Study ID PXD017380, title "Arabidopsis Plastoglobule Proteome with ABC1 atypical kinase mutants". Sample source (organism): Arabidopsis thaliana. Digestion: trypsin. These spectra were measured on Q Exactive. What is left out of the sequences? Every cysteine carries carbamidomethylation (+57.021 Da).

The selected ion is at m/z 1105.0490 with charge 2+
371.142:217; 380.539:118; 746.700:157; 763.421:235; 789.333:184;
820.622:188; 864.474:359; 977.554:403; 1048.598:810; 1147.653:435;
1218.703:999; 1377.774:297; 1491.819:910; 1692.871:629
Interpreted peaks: 763.421 y7+; 864.474 y8+; 977.554 y9+; 1048.598 y10+; 1147.653 y11+; 1218.703 y12+; 1491.819 y15+
Top hit: SDSVEEADSAAVAITTTDLVSK, very likely, 90%
PTMs: none | Chemical formula: C91H153N23O40 | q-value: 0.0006